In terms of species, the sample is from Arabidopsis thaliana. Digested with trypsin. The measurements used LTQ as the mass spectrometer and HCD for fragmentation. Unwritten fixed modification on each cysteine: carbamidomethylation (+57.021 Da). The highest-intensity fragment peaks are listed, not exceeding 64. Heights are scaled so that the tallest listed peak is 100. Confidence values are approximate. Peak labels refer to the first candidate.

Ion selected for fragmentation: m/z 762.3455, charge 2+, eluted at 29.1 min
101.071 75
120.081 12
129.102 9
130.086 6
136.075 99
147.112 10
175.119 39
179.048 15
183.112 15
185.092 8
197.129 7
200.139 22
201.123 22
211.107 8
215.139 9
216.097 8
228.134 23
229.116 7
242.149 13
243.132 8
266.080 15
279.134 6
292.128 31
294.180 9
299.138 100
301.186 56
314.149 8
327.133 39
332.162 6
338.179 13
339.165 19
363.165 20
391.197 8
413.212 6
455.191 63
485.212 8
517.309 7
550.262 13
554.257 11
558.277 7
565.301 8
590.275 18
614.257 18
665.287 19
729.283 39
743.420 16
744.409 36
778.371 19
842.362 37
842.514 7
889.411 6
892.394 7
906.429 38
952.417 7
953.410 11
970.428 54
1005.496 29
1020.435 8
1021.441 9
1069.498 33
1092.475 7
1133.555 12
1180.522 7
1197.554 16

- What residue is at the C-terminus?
  Arginine, i.e. R.

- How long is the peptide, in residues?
  A total of 11 residues.

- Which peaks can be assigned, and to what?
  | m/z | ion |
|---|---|
| 175.119 | y_1 |
| 338.179 | y_2 |
| 485.212 | y_3 |
| 614.257 | y_4 |
| 729.283 | y_5 |
| 842.362 | y_6 |
| 970.428 | y_7 |
| 1069.498 | y_8 |
| 1197.554 | y_9 |
| 327.133 | b_2 |
| 455.191 | b_3 |
| 554.257 | b_4 |
| 550.262 | y_4-CH4SO |
| 906.429 | y_7-CH4SO |
| 952.417 | y_7-H2O |
| 953.410 | y_7-NH3 |
| 1005.496 | y_8-CH4SO |
| 1133.555 | y_9-CH4SO |
| 1180.522 | y_9-NH3 |
| 590.275 | y_9-H2O^2 |
| 665.287 | b_5-NH3 |
| 778.371 | b_6-NH3 |
| 299.138 | a_2 |
| 200.139 | int(QV-CO) |
| 201.123 | int(ID-CO) |
| 228.134 | int(QV) |
| 229.116 | int(ID) |
| 242.149 | int(QI) |
| 292.128 | int(YQ) |
| 391.197 | int(YQV) |
| 101.071 | imm Q |
| 136.075 | imm Y |

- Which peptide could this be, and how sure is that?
  YYQVQIDEM[Oxidation]YR, very high, 99%

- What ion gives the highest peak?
  m/z 299.138 represents a_2, namely the first 2 residues (YY), charge 1+, minus CO.

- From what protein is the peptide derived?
  Long chain acyl-CoA synthetase 1 (LACS1, O22898), residues 643 to 653 (shared; other genes: 3).

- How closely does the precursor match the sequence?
  The deviation from the calculated m/z of 762.3454 is +0.1 ppm.

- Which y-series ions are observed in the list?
  y1, y2, y3, y4, y5, y6, y7, y8 and y9.